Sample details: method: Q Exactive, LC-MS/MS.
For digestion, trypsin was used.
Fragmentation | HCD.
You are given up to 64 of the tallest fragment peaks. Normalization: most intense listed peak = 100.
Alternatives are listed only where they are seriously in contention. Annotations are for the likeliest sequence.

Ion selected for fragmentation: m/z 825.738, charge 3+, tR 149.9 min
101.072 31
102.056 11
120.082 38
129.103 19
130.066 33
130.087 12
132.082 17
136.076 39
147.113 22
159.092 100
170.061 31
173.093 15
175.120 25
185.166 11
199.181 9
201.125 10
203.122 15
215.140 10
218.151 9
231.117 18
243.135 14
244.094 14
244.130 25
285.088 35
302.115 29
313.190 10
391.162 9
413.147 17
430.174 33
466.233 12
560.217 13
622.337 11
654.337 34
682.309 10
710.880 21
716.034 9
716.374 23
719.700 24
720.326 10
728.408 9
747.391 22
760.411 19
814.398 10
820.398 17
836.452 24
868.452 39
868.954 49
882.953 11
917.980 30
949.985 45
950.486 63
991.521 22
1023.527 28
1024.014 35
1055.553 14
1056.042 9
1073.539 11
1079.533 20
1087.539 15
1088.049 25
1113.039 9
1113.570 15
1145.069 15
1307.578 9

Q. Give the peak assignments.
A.
y1 +K	147.113
y2 +A	218.151
y4 +TM(+15.99)	466.233
y6 +SE	682.309
y12^2+	654.337
y13^2+ +L	710.880
y14^2+ +V	760.411
y16^2+ +SE	868.452
y17^2+ +Y	949.985
y18^2+ +F	1023.527
y19^2+ +Q	1087.539
y20^2+ +D	1145.069
b2 +WD	302.115
b3 +Q	430.174
y1-H2O	129.103
y1-NH3	130.087
y2-NH3	201.125
y12-CH4SO^2+	622.337
y16-CH4SO^2+	836.452
y17-CH4SO^2+	917.980
y18-CH4SO^2+	991.521
y19-CH4SO^2+	1055.553
b3-NH3	413.147
b4-NH3	560.217
int. TL	215.140
int. DQ	244.094
int. DQF	391.162
immonium Q	101.072
immonium E	102.056
immonium F	120.082
immonium Y	136.076
immonium W	159.092
y16^2+ M+1	868.954
y17^2+ M+1	950.486
y19^2+ M+1	1088.049

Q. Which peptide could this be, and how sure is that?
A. WDQFYSEVLGRPTTLSETM(+15.99)AK, 99%

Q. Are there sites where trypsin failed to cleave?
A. Zero missed sites.

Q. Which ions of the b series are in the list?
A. b2 and b3.

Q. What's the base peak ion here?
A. The signal at m/z 159.092 is annotated immonium W: the immonium ion of tryptophan.